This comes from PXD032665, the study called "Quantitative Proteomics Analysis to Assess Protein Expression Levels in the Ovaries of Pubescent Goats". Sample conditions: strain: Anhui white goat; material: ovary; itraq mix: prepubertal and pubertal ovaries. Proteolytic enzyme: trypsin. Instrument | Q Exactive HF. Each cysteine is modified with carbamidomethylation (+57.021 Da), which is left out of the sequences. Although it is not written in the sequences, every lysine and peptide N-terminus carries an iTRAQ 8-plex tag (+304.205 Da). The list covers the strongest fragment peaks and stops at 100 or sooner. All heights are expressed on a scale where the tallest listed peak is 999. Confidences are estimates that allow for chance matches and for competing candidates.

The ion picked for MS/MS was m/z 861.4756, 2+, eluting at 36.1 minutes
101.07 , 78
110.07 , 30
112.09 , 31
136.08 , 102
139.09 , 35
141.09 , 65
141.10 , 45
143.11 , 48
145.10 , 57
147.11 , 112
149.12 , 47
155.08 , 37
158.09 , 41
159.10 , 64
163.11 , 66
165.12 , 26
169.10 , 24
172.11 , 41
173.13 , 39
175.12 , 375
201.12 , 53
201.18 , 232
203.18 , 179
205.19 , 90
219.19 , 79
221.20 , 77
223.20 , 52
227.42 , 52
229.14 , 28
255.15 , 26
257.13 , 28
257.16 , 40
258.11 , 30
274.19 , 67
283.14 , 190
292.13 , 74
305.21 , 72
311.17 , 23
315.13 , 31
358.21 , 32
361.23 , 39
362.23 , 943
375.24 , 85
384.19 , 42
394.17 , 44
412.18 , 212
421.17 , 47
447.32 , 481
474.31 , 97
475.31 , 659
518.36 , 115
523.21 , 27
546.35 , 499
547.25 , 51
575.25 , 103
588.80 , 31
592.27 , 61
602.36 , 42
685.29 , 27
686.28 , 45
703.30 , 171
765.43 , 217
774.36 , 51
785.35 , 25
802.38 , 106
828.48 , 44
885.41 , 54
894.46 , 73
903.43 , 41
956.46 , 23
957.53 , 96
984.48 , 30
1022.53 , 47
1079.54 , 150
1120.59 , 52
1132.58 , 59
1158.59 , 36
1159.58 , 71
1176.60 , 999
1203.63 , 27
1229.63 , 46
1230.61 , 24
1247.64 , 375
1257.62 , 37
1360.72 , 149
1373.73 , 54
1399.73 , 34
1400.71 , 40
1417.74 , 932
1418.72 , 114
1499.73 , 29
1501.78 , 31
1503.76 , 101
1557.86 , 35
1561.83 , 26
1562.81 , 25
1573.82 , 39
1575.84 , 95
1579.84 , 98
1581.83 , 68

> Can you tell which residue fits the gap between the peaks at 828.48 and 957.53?
The gap comes to 129.05. The residue that fits is glutamate (E), residue mass 129.04.

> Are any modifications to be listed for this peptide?
The answer is no.

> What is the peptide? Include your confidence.
#1 GLAPGQEYQVTVR (99%)

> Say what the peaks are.
101.07 Imm-Q | 112.09 Imm-R-NH3 | 136.08 Imm-Y | 141.10 int(AP-CO) | 155.08 int(PG) | 158.09 y1-NH3 | 169.10 int(AP) | 173.13 int(VT-CO) | 175.12 y1 | 201.12 int(VT) | 257.16 y2-NH3 | 258.11 int(QE) | 274.19 y2 | 283.14 int(PGQ) | 292.13 int(YQ) | 315.13 int(GQE) | 358.21 y3-NH3 | 362.23 b1 | 375.24 y3 | 412.18 int(PGQE) | 421.17 int(QEY) | 447.32 a2 | 474.31 y4 | 475.31 b2 | 518.36 a3 | 546.35 b3 | 575.25 int(PGQEY) | 588.80 y10++ | 602.36 y5 | 703.30 int(PGQEYQ) | 765.43 y6 | 828.48 b6 | 894.46 y7 | 957.53 b7 | 1022.53 y8 | 1079.54 y9 | 1120.59 b8 | 1158.59 y10-H2O | 1159.58 y10-NH3 | 1176.60 y10 | 1229.63 y11-H2O | 1230.61 y11-NH3 | 1247.64 y11 | 1360.72 y12

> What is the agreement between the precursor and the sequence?
The calculated m/z is 861.4780, so the error is -2.8 ppm.

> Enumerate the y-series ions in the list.
y1, y2, y3, y4, y5, y6, y7, y8, y9, y10, y11 and y12.